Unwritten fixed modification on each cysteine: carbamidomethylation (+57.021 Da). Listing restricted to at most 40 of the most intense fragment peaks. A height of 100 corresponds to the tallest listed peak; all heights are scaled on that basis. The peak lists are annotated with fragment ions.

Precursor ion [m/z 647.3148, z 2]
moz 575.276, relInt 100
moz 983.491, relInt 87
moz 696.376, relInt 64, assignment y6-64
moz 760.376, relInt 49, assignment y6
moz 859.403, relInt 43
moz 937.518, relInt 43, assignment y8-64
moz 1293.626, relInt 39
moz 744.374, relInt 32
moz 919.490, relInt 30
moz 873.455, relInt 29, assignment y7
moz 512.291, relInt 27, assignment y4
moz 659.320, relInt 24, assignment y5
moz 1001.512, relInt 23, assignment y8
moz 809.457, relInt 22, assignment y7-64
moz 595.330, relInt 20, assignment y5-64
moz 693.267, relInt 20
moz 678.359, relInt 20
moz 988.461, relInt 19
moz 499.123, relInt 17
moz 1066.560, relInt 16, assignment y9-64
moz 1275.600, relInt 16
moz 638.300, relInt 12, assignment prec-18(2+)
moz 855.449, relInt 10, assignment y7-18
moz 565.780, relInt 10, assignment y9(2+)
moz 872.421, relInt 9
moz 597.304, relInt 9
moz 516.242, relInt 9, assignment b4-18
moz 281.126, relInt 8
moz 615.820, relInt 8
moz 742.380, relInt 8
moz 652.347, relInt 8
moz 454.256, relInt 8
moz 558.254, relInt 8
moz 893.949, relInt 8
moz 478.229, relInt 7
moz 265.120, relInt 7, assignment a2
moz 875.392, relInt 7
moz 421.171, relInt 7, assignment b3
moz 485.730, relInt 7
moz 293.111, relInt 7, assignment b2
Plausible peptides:
#1 YEQLTM[Oxidation]SHLR: 0.99
Mods: oxidation on M6 | Share of listed intensity explained: 42% | Bonds covered: 6 of 9 | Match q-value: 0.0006 | Measured neutral mass: 1292.615 Da | Order not fixed by the main ion series: S7-R10

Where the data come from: The protease used was trypsin. Data were collected on timsTOF Pro.